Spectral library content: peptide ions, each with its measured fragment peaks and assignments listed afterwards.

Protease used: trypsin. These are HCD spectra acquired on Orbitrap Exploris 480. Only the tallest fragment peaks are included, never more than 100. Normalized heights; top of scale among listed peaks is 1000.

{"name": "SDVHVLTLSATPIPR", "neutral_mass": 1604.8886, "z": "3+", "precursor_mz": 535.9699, "mzs": [101.071, 102.055, 110.071, 120.081, 129.066, 129.102, 130.087, 131.082, 136.076, 143.118, 145.097, 147.113, 157.133, 159.077, 159.092, 169.133, 171.113, 173.092, 173.128, 175.119, 183.149, 185.129, 185.164, 186.124, 187.145, 197.128, 199.180, 201.123, 203.065, 211.144, 213.160, 215.139, 216.097, 219.148, 227.175, 233.165, 237.133, 241.657, 242.154, 251.102, 255.145, 260.124, 261.160, 272.171, 281.123, 283.177, 292.182, 299.062, 318.696, 360.123, 362.211, 385.254, 439.196, 466.240, 467.752, 473.206, 476.755, 482.308, 489.277, 493.227, 510.265, 538.260, 539.336, 540.307, 583.356, 615.353, 636.381, 637.375, 638.376, 639.366, 640.378, 641.349, 651.341, 654.396, 655.391, 657.327, 671.887, 672.377, 705.333, 723.417, 734.383, 738.348, 739.361, 741.426, 752.391, 821.422, 822.441, 823.453, 828.460, 829.472, 847.467, 851.438, 853.453, 854.474, 865.476, 872.489, 934.501, 948.490, 952.504, 1005.536], "intensities": [47, 43, 88, 237, 34, 87, 32, 30, 133, 85, 30, 82, 84, 51, 31, 51, 49, 40, 67, 99, 78, 47, 59, 29, 48, 61, 59, 72, 27, 48, 36, 47, 51, 27, 30, 112, 32, 184, 38, 39, 95, 27, 46, 195, 31, 29, 40, 32, 33, 48, 40, 59, 89, 42, 30, 49, 31, 1000, 31, 41, 32, 165, 30, 33, 211, 34, 61, 33, 38, 39, 47, 30, 186, 115, 33, 59, 34, 66, 105, 127, 183, 123, 44, 159, 212, 32, 35, 52, 30, 35, 120, 33, 50, 90, 75, 53, 132, 56, 67, 63], "annotation": ["", "", "immonium H", "", "", "", "", "internal SA-CO", "", "", "internal AT-CO", "", "", "internal SA", "", "", "", "internal AT", "internal LS-CO", "y1", "internal PI-CO", "", "internal VL-CO", "", "internal LT-CO", "internal LT-H2O", "", "internal LS", "b2", "internal PI", "internal VL", "internal LT", "", "", "", "", "internal VH", "y4++", "", "", "y2-NH3", "internal SAT", "", "y2", "", "y5-H2O++", "y5++", "", "y6-H2O++", "", "y7-H2O++", "y3", "b4", "", "b9-H2O++", "", "b9++", "y4", "", "", "a5", "b5", "", "", "y5", "", "y6-H2O", "y6-NH3", "", "", "", "", "b6", "y6", "", "", "", "", "", "y7-H2O", "b7-H2O", "", "", "y7", "b7", "", "", "", "", "", "b8-H2O", "", "", "", "b8", "", "b9-H2O", "", "b9", "b10-H2O"]}
Reliability: high, 99%

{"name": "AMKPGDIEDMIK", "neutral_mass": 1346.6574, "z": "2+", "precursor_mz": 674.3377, "mzs": [102.055, 104.053, 110.071, 115.087, 120.081, 127.087, 129.102, 130.086, 133.043, 136.076, 143.118, 147.113, 155.081, 157.134, 159.076, 159.092, 171.113, 173.128, 175.090, 175.119, 185.129, 187.072, 201.123, 203.085, 203.122, 216.099, 223.154, 229.119, 231.116, 240.134, 251.151, 256.093, 258.145, 260.142, 274.187, 301.188, 308.163, 331.179, 350.219, 391.237, 393.225, 402.163, 446.238, 449.286, 495.268, 506.267, 509.247, 512.237, 545.304, 548.355, 551.294, 573.298, 615.320, 627.264, 635.314, 646.352, 650.357, 658.363, 671.372, 686.361, 690.312, 748.388, 758.292, 761.366, 771.449, 772.445, 801.390, 810.393, 832.432, 834.427, 835.446, 846.433, 860.455, 871.381, 888.421, 890.409, 891.427, 917.479, 918.471, 920.442, 925.426, 936.493, 957.444, 961.475, 962.469, 976.489, 999.482, 1003.463, 1012.450, 1013.457, 1017.491, 1060.588, 1084.486, 1088.482, 1089.524, 1116.592, 1145.596, 1146.564, 1201.554, 1233.590], "intensities": [23, 38, 50, 16, 54, 49, 1000, 40, 16, 45, 19, 93, 19, 42, 17, 31, 24, 45, 71, 81, 32, 18, 61, 25, 23, 25, 34, 18, 20, 42, 34, 20, 27, 66, 104, 20, 32, 20, 34, 22, 22, 22, 35, 37, 20, 22, 41, 21, 33, 35, 103, 93, 96, 32, 16, 79, 32, 26, 18, 30, 19, 28, 46, 21, 20, 26, 26, 36, 85, 47, 35, 23, 18, 52, 24, 24, 23, 21, 27, 35, 29, 17, 28, 22, 32, 18, 36, 21, 52, 74, 714, 18, 20, 24, 31, 23, 32, 76, 20, 48], "annotation": ["immonium E", "immonium M", "", "", "", "", "y1-H2O", "y1-NH3", "", "", "", "y1", "", "", "", "", "", "", "a2", "", "", "", "", "b2", "", "", "", "", "", "", "", "", "", "", "", "", "", "b3", "", "y3", "", "", "", "", "", "y4", "y9++", "internal PGDIE", "", "", "", "y10++", "", "internal PGDIED", "y5", "", "", "", "", "", "", "y6", "", "", "", "", "", "", "", "", "", "", "", "", "", "", "", "", "", "y8", "", "", "b9", "", "", "", "y9-H2O", "", "", "", "y9", "", "", "b10", "", "", "y10", "", "b11", ""]}
Reliability: high, 99%